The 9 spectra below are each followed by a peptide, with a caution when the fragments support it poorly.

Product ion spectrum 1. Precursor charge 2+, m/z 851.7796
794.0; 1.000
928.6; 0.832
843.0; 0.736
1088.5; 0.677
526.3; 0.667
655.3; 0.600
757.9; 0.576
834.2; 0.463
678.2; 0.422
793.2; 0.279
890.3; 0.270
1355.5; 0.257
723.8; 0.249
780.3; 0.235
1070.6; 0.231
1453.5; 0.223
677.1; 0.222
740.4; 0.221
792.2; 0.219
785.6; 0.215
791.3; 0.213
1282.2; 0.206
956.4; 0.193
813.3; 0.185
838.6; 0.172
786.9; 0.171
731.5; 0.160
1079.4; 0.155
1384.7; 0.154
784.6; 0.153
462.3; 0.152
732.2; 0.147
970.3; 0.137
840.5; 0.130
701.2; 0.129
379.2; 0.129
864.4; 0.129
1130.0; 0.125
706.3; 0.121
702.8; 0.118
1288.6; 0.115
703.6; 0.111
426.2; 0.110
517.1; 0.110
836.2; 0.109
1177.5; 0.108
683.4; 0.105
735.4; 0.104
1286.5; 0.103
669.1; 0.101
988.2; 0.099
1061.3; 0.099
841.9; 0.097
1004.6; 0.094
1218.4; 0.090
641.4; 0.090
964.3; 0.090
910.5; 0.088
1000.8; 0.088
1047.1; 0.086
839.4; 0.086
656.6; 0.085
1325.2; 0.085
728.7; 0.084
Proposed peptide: SAC[Carbamidomethyl]S[Phospho]EC[Carbamidomethyl]DGTEFM[Oxidation]GR
Match probability: 85%
Other possibilities: S[Phospho]AC[Carbamidomethyl]SEC[Carbamidomethyl]DGTEFM[Oxidation]GR [15%]
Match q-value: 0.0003; Precursor neutral mass: 1701.545 Da
Fragment annotation (top candidate):
379.2,y3
517.1,b5-H3PO4
526.3,y4
655.3,y5
723.8,y12-H3PO4^2+
792.2,b7-H3PO4
813.3,y7
843.0,parent-H2O^2+
890.3,b7
928.6,y8
1079.4,b10-H3PO4
1088.5,y9
1286.5,y11-H3PO4
1453.5,b12-H2O

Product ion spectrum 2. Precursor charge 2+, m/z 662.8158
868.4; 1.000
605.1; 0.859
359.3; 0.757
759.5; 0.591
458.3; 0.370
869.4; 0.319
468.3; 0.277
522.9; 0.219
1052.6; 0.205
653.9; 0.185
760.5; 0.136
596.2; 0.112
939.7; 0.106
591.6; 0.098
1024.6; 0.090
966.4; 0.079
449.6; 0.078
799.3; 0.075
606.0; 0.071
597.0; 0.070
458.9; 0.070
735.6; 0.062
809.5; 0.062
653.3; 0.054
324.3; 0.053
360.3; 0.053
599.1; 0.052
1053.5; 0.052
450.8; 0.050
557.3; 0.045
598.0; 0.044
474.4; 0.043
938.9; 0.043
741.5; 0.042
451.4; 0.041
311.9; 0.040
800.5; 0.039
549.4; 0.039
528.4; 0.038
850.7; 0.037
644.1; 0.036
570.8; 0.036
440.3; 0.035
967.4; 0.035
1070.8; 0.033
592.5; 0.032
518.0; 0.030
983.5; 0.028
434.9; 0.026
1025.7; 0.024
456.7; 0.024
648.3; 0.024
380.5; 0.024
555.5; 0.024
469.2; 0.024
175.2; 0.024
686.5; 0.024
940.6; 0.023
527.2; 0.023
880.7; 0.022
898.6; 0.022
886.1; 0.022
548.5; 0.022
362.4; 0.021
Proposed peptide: S[Phospho]LERPTSDALR
Match probability: 99%
Precursor neutral mass: 1323.617 Da
Fragment annotation:
175.2,y1
359.3,y3
360.3,y3 iso1
458.3,y8^2+
468.3,b4-H3PO4
469.2,b4-H3PO4 iso1
474.4,y4
522.9,y9^2+
653.9,parent-H2O^2+
741.5,y7-H2O
759.5,y7
760.5,y7 iso1
868.4,b8-H3PO4
869.4,b8-H3PO4 iso1
898.6,y8-NH3
939.7,b9-H3PO4
940.6,b9-H3PO4 iso1
966.4,b8
967.4,b8 iso1
1052.6,b10-H3PO4
1053.5,b10-H3PO4 iso1

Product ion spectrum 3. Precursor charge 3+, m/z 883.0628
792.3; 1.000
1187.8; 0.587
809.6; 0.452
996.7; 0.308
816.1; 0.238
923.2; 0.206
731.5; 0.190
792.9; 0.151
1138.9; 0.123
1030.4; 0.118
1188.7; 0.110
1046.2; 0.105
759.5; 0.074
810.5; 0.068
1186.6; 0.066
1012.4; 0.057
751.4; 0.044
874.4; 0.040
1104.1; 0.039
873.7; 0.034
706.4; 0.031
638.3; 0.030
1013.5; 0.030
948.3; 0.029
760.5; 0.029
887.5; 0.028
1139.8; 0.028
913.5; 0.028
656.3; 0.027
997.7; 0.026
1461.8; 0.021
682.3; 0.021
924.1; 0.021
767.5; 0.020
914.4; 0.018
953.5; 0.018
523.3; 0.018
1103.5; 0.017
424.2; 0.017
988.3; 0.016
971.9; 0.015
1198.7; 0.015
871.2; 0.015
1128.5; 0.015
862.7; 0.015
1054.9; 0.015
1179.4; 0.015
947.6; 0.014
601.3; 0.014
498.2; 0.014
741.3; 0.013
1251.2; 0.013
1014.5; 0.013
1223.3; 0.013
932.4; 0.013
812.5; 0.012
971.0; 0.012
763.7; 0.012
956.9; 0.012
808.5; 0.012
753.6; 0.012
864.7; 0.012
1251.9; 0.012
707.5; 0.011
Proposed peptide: DSAPADVFAGVRPM[Oxidation]AS[Phospho]DSAPTDVFK
Match probability: 55%
Other possibilities: DSAPADVFAGVRPM[Oxidation]ASDS[Phospho]APTDVFK [40%]
Precursor neutral mass: 2646.167 Da
Fragment annotation (top candidate):
638.3,b7-H2O
656.3,b7
682.3,y13-H3PO4^2+
706.4,y6
707.5,y6 iso1
731.5,y13^2+
751.4,b15^2+
792.3,y22^3+
809.6,y14^2+
816.1,y23^3+
874.4,b9
913.5,b10-H2O
914.4,b10-H2O iso1
923.2,y17^2+
996.7,y18^2+
1012.4,b11-H2O
1013.5,b11-H2O iso1
1030.4,b11
1046.2,y19^2+
1138.9,y21^2+ or y22-H3PO4^2+
1186.6,b12
1187.8,y22^2+
1461.8,y13

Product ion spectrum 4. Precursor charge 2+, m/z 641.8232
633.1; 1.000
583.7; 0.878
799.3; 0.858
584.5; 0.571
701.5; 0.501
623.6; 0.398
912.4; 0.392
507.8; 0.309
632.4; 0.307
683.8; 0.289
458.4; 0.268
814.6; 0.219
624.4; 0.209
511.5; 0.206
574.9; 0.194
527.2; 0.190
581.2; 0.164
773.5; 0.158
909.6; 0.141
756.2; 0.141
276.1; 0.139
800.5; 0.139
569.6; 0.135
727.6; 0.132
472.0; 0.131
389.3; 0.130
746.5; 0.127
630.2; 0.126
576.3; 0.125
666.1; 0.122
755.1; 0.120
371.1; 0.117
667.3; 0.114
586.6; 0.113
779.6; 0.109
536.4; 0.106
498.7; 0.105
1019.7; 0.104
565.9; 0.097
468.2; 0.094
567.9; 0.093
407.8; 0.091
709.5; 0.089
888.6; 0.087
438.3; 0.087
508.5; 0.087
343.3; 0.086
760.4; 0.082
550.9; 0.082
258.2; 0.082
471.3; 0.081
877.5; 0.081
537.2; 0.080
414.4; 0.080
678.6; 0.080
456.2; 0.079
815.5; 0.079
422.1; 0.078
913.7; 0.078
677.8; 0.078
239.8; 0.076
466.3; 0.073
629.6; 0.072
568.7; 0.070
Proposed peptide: IGSLLDQS[Phospho]ITR
Match probability: 98%
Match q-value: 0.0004; Precursor neutral mass: 1281.632 Da
Fragment annotation:
276.1,y2
371.1,b4
389.3,y3
456.2,a5
466.3,b5-H2O
507.8,y9-H3PO4^2+
536.4,y10-H3PO4^2+
633.1,parent-H2O^2+
701.5,y6-H3PO4
799.3,y6
912.4,y7

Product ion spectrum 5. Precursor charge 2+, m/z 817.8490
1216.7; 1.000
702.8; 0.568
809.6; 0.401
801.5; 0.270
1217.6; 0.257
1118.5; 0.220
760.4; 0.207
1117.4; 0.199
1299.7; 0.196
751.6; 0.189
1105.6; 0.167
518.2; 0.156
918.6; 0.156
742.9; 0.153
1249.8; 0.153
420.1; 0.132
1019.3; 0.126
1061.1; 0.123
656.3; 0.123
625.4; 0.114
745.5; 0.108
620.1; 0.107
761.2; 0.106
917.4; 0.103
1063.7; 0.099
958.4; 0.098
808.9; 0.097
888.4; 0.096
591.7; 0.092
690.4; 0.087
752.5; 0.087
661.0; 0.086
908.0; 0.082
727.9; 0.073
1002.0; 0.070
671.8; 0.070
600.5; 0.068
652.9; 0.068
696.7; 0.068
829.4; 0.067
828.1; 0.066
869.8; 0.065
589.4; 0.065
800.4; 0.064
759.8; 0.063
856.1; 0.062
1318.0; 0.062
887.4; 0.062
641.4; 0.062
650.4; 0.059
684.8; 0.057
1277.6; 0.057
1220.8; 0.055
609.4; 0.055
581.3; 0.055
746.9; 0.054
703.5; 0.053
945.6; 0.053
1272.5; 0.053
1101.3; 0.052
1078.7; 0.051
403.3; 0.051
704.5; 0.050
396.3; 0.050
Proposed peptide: MS[Phospho]SQGM[Oxidation]VQTAGGSAVK
Match probability: 40%
Other possibilities: M[Oxidation]S[Phospho]SQGMVQTAGGSAVK [35%]; M[Oxidation]SS[Phospho]QGMVQTAGGSAVK [15%]
Precursor neutral mass: 1633.683 Da
Fragment annotation (top candidate):
518.2,y6
589.4,y7
620.1,b6-H3PO4
625.4,y13^2+
690.4,y8
703.5,y15-H3PO4^2+
808.9,parent-H2O^2+
917.4,y10
1019.3,b10-H3PO4
1117.4,b10
1249.8,y13

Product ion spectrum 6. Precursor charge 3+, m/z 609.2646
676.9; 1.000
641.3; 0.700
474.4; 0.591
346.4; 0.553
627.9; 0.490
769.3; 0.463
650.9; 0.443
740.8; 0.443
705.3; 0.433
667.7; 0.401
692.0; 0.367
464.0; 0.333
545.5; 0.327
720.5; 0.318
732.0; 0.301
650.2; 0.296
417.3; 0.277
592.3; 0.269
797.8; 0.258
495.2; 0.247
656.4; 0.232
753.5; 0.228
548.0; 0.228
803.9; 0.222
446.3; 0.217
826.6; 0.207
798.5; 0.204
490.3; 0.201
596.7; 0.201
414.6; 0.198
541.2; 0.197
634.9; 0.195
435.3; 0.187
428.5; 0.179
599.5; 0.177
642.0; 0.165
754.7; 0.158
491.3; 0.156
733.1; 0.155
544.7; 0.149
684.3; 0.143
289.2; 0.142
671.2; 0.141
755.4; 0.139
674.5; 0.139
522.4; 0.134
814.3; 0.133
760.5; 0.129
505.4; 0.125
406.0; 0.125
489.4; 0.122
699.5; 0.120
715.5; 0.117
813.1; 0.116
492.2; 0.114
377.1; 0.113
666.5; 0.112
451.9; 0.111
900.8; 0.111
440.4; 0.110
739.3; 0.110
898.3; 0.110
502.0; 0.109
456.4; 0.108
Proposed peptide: RAS[Phospho]AAGDDAESVAAGAGGGR
Match probability: 70%
Other possibilities: RASAAGDDAES[Phospho]VAAGAGGGR [25%]
Precursor neutral mass: 1824.772 Da
Fragment annotation (top candidate):
289.2,y3
346.4,y4
417.3,y5
456.4,y6-H2O
464.0,b10-H3PO4^2+
474.4,y6
502.0,y12^2+
545.5,y7
627.9,b14-H3PO4^2+
641.3,b13^2+
676.9,b14^2+
692.0,b16-H3PO4^2+
705.3,b15^2+
715.5,y9
720.5,b17-H3PO4^2+
740.8,b16^2+
769.3,b17^2+
826.6,b19^2+ or y19-H2O^2+

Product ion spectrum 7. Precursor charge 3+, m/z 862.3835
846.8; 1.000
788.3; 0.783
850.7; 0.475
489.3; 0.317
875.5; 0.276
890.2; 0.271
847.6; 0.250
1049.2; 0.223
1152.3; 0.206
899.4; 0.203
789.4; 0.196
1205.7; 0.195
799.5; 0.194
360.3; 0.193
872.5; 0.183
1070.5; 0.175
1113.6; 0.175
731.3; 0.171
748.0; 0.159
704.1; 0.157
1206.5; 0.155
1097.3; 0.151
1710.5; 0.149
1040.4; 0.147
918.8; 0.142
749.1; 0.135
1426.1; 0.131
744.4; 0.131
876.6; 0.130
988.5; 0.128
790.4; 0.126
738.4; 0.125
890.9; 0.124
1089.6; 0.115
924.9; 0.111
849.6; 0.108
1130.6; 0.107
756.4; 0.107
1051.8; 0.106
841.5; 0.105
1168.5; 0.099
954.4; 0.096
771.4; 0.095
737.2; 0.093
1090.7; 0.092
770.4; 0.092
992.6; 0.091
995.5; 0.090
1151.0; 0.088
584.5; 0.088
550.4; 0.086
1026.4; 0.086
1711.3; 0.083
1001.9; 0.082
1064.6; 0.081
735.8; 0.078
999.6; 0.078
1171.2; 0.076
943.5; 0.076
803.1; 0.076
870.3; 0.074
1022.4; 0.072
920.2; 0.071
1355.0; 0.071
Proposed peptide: QGS[Phospho]ITSAEGDAAADAATLSGELENAR
Match probability: 45%
Other possibilities: QGSIT[Phospho]SAEGDAAADAATLSGELENAR [25%]; QGSITS[Phospho]AEGDAAADAATLSGELENAR [20%]
Precursor neutral mass: 2584.129 Da
Fragment annotation (top candidate):
360.3,y3
489.3,y4
731.3,y6
735.8,y15-H2O^2+
756.4,b8-H3PO4
770.4,y7-H2O
771.4,y7-NH3 or y16-H2O^2+
788.3,y7
789.4,y7 iso1
799.5,b17^2+
846.8,b18-H2O^2+
850.7,b19-H3PO4^2+
875.5,y8
876.6,y8 iso1
899.4,b19^2+
918.8,b20-H2O^2+
943.5,b21-H3PO4^2+
988.5,y9
992.6,b21^2+
999.6,b11-H3PO4
1026.4,b10
1049.2,b22^2+
1064.6,b23-H3PO4^2+
1070.5,b12-H3PO4
1089.6,y10
1090.7,y10 iso1
1097.3,b11
1113.6,b23^2+
1168.5,b12

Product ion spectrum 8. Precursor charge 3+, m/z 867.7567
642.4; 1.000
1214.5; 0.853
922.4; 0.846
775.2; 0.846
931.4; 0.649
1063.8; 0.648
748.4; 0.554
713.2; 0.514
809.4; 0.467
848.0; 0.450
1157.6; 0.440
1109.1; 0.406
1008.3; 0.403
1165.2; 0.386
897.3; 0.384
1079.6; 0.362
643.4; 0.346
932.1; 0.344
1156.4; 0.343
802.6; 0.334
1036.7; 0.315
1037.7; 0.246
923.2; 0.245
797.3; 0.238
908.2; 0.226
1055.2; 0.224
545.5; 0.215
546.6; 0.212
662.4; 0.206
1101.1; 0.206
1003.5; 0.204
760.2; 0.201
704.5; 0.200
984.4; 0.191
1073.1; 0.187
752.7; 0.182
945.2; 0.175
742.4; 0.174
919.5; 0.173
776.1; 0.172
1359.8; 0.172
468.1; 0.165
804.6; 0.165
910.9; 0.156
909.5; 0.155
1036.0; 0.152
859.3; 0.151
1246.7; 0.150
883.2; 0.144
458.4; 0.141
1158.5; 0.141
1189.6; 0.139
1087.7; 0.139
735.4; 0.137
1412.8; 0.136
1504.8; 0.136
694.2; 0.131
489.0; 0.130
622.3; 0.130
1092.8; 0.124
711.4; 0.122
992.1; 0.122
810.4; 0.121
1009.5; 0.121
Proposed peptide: RSS[Phospho]APGAQQLLGLYAAQS[Phospho]PSGLLR
Match probability: 50%
Other possibilities: RS[Phospho]SAPGAQQLLGLYAAQS[Phospho]PSGLLR [45%]
Precursor neutral mass: 2600.248 Da
Fragment annotation (top candidate):
458.4,y4
545.5,y5
642.4,y6
643.4,y6 iso1
711.4,y7-H3PO4
713.2,b14-H3PO4^2+
748.4,b15-H3PO4^2+
797.3,b15^2+
809.4,y7
810.4,y7 iso1
848.0,b17-H3PO4^2+
897.3,b17^2+
919.5,y8-H2O
931.4,b18-H3PO4^2+
1008.3,y9
1079.6,y10
1101.1,b21^2+
1157.6,b22^2+
1165.2,b23-H3PO4^2+
1189.6,b11
1214.5,b23^2+
1246.7,b12
1359.8,b13
1412.8,y13

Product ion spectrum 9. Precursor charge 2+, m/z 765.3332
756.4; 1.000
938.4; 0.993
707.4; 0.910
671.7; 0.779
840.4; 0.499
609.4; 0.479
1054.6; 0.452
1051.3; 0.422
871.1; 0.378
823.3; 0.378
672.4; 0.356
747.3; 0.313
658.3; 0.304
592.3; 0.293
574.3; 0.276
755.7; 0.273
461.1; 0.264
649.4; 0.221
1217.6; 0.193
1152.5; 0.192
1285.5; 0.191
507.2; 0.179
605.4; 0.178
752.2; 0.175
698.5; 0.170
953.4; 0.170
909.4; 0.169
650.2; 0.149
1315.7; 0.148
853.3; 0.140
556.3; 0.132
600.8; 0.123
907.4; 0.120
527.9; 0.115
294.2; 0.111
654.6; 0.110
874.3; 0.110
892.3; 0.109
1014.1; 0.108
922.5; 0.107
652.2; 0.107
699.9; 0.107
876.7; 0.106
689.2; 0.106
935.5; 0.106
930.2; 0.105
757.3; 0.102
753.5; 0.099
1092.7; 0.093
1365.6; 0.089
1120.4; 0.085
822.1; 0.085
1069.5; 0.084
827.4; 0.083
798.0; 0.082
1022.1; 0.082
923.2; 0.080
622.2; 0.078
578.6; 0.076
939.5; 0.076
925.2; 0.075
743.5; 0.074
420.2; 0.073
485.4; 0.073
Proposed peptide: LTYTLDAM[Oxidation]S[Phospho]GSFK
Match probability: 80%
Other possibilities: LTYTLDAM[Oxidation]SGS[Phospho]FK [15%]
Precursor neutral mass: 1528.652 Da
Fragment annotation (top candidate):
294.2,y2
420.2,y4-H2O
507.2,y5-H3PO4
527.9,y10-H3PO4^2+
574.3,b5-H2O
592.3,b5
605.4,y5
609.4,y11-H3PO4^2+
658.3,y11^2+
689.2,b6-H2O
707.4,b6
752.2,y6
756.4,parent-H2O^2+
823.3,y7
840.4,y8-H3PO4
907.4,b8-H2O
925.2,b8
938.4,y8
939.5,y8 iso1
953.4,y9-H3PO4
1051.3,y9
1054.6,y10-H3PO4
1152.5,y10
1217.6,y11-H3PO4
1285.5,b12-H3PO4
1315.7,y11
1365.6,b12-H2O

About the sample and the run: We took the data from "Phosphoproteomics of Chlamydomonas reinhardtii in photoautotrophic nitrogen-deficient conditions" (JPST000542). Phosphopeptide-enriched digests of Chlamydomonas cells analysed by LC-MS/MS on an LTQ Orbitrap. The digest was prepared with trypsin. Analysis was carried out on LTQ Orbitrap. MS2 resolution: low (0.5 m/z tolerance).